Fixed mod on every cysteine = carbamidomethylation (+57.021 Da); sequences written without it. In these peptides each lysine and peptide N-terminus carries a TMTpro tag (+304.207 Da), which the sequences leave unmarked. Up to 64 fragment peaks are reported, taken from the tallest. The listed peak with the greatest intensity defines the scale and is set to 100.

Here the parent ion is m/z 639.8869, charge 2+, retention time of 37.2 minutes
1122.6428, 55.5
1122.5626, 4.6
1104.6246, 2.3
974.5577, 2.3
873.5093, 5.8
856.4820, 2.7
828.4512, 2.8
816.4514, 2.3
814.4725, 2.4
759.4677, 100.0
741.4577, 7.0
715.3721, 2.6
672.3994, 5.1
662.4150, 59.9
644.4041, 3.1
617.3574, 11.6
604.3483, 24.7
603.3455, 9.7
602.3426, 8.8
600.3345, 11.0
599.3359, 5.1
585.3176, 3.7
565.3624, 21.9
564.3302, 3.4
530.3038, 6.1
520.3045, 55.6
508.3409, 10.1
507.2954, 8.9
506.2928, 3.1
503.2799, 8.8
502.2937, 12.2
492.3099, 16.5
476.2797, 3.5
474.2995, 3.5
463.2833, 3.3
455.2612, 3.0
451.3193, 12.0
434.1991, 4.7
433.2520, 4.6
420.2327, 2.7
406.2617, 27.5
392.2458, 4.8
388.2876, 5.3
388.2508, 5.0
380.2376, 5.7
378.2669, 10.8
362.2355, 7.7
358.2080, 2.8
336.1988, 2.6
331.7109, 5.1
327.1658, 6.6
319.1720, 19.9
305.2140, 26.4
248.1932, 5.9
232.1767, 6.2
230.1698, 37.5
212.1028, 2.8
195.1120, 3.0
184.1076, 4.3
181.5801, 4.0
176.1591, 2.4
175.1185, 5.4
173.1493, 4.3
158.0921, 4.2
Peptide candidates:
- TNPPGGK 99%
Modified residues: only the fixed ones; Elemental formula: C44[13C]14H97N11[15N]4O16; Neutral mass: 1277.759 Da
Labelled peaks:
int NP-CO	184.1076
int PP	195.1120
int NP	212.1028
tag ion	305.2140
y4++	331.7109
a1	378.2669
y5++	380.2376
b1	406.2617
y1	451.3193
a2	492.3099
b2-H2O	502.2937
b2-NH3	503.2799
y2	508.3409
b2	520.3045
y3	565.3624
b3-NH3	600.3345
b3	617.3574
y4-H2O	644.4041
y4	662.4150
y5	759.4677
b6	828.4512
y6-NH3	856.4820
y6	873.5093

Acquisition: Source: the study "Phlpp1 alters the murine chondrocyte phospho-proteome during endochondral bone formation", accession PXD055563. The sample derives from Mus musculus. Experimental condition: material: chondrocytes; extract: total protein (unenriched); fraction: 07. Protease: trypsin. The measurements were made on Orbitrap Fusion Lumos.